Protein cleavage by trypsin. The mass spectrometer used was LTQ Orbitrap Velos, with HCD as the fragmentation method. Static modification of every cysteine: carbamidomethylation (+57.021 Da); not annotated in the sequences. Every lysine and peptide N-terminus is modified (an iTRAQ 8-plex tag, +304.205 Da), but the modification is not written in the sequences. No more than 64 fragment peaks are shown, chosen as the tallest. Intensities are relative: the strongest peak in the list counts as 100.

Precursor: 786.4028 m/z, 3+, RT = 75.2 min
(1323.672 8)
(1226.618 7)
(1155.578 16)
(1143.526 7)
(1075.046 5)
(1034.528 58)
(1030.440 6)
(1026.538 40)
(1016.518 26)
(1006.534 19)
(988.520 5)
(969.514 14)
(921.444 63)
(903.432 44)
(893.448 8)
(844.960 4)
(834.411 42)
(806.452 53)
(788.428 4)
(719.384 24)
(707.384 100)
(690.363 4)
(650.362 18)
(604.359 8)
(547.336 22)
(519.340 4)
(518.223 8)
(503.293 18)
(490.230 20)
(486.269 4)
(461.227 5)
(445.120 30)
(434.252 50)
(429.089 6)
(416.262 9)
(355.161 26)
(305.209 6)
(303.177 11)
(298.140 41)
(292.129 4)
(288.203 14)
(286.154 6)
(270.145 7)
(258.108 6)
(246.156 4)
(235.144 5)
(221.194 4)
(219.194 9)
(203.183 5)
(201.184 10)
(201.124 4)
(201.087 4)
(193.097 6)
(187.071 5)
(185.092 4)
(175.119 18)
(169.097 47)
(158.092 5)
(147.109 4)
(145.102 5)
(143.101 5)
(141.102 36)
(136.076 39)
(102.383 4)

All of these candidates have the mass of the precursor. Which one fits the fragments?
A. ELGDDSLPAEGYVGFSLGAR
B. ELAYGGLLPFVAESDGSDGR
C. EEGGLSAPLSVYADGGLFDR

ELGDDSLPAEGYVGFSLGAR (A).

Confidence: 99%
Assignments:
immonium Y: 136.076
internal PA-CO: 141.102
y1-NH3: 158.092
internal PA: 169.097
y1: 175.119
internal EG: 187.071
internal AE: 201.087
internal SL: 201.124
y2: 246.156
internal AEG: 258.108
y3-NH3: 286.154
internal GFS: 292.129
internal PAE: 298.140
y3: 303.177
tag ion: 305.209
internal PAEG: 355.161
y4: 416.262
b1: 434.252
y5-NH3: 486.269
y5: 503.293
internal PAEGY: 518.223
a2: 519.340
b2: 547.336
b3: 604.359
y6: 650.362
y7-NH3: 690.363
y7: 707.384
b4: 719.384
y8: 806.452
b5: 834.411
a6: 893.448
b6-H2O: 903.432
b6: 921.444
y9: 969.514
a7: 1006.534
b7-H2O: 1016.518
y10: 1026.538
b7: 1034.528
y11: 1155.578
y12: 1226.618
y13: 1323.672